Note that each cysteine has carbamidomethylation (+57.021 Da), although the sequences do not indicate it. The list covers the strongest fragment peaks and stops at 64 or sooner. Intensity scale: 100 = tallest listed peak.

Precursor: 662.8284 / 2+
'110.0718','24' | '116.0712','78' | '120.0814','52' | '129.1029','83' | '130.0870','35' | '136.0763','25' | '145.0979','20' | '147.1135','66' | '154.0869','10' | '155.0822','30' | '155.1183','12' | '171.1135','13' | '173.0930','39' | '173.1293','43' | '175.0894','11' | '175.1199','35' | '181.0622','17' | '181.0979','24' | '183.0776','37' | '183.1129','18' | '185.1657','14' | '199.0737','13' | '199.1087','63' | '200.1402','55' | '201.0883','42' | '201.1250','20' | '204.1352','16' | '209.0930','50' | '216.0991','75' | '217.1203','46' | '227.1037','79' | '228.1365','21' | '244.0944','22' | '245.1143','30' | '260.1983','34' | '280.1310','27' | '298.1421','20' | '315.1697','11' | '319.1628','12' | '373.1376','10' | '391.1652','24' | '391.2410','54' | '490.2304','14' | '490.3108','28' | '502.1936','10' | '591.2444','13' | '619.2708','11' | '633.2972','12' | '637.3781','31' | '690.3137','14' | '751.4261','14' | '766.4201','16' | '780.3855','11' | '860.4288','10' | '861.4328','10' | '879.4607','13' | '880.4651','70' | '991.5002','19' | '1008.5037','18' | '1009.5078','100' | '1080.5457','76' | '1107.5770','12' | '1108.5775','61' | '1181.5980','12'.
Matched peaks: a1 (116.0712) | immonium F (120.0814) | y1-18 (129.1029) | y1-17 (130.0870) | internal TA-28 (145.0979) | y1 (147.1135) | internal TA-18 (155.0822) | internal TA (173.0930) | internal AE-18 (183.0776) | internal AE (201.0883) | internal EN-28 (216.0991) | a2 (217.1203) | b2-18 (227.1037) | internal EN (244.0944) | b2 (245.1143) | y2 (260.1983) | b3-18 (298.1421) | internal ENE (373.1376) | internal NEF (391.1652) | y3 (391.2410) | internal NEFV (490.2304) | y4 (490.3108) | y5 (637.3781) | y6 (766.4201) | y7 (880.4651) | y8-18 (991.5002) | y8 (1009.5078) | y9 (1080.5457) | y10 (1181.5980)
Match: [+42.0106]-TTAENEFVMLK
Reliability: 0.85
PTMs: acetylation on the N-terminus; Molecular formula: C58H93N13O20S; Calculated monoisotopic mass: 1323.6381 Da; Error: +3.2 ppm; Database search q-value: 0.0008; Source protein: Keratin, type II cytoskeletal 5 (KRT5, P13647); Position in protein: 266-276; Organism: Homo sapiens; Observed mass: 1323.642 Da; Order not fixed by the main ion series: none

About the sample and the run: Taxonomy: Homo sapiens. The sample: material: integrin adhesion complexes from keratinocytes; time: 72 h culture; extract: DTBP-crosslinked integrin adhesion complex isolation, in-gel trypsin digestion. Proteins were cut into peptides with trypsin. Which instrument? Q Exactive HF.